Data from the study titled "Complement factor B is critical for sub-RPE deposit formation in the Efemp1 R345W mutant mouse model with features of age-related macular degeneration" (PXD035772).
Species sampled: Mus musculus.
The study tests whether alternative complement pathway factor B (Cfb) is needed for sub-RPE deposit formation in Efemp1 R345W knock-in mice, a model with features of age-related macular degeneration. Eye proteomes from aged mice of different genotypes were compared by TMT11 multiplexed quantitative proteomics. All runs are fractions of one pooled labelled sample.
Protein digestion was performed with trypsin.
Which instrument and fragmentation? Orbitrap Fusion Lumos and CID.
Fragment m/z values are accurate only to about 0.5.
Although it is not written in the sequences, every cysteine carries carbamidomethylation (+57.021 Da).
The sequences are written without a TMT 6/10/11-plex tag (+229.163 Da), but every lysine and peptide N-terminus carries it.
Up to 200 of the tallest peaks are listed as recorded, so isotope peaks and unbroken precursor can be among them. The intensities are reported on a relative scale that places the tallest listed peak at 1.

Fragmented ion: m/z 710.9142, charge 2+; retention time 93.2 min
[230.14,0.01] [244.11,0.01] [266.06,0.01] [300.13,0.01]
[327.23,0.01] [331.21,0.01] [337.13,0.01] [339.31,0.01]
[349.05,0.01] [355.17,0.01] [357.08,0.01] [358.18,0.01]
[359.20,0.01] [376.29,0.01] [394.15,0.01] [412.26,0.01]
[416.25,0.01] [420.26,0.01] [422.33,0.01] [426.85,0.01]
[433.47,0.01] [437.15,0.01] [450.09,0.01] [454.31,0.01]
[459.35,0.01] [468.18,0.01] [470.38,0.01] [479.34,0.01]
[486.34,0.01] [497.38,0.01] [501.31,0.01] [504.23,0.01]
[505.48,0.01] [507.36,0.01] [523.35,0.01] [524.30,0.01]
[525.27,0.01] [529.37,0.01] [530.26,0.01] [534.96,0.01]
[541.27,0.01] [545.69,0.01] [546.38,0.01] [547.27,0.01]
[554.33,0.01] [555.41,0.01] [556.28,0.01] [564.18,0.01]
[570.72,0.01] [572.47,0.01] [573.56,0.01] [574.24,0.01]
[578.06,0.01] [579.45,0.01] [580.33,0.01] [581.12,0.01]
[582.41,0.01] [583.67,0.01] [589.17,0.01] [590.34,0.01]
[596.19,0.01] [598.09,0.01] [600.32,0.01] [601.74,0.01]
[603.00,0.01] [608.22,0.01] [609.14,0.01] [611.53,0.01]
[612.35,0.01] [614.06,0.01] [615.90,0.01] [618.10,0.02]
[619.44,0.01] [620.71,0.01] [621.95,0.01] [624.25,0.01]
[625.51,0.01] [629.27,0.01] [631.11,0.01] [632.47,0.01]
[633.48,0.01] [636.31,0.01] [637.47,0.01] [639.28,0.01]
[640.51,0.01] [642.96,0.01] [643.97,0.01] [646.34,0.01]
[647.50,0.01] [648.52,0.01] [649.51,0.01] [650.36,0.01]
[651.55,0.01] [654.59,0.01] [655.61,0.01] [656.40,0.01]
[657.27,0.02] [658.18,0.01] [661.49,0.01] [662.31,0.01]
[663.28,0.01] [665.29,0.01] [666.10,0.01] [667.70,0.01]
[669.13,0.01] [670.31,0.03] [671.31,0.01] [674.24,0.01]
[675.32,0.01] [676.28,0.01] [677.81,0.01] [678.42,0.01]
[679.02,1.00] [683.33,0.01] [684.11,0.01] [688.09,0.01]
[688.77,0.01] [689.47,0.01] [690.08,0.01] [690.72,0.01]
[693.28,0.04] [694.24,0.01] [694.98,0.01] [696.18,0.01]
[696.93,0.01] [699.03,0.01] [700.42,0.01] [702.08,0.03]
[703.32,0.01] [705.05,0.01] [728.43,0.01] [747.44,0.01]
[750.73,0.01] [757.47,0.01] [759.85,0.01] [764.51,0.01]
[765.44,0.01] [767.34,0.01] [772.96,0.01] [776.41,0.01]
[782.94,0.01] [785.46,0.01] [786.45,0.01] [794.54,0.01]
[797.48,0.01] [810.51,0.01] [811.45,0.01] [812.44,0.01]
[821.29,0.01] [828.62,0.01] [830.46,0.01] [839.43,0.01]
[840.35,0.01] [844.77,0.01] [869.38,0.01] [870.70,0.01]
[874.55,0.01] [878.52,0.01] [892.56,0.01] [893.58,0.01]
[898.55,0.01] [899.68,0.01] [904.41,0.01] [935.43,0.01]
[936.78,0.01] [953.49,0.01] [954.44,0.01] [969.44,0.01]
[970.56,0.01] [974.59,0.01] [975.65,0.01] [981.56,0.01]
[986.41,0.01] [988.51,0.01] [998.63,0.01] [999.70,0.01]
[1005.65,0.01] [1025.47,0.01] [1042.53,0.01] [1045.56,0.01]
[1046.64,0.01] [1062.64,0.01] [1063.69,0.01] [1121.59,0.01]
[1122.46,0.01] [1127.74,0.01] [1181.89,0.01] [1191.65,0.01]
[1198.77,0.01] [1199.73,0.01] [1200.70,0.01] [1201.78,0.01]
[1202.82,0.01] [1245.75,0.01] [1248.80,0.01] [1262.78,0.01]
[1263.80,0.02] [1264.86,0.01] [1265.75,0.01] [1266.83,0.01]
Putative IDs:
- EGLQQLM(+15.99)K, probability 90%
Mods: oxidation on M7
Chemical formula: C56[13C]8H111N13[15N]2O18S
Explained intensity: 3%
Bond coverage: 1 of 7
Source protein: Protein Niban 1 (Niban1, Q3UW53)
Organism: Mus musculus
Precursor neutral mass: 1419.814 Da
What each peak is:
  657.27 b4
  658.18 b4+i
  702.08 p-H2O²⁺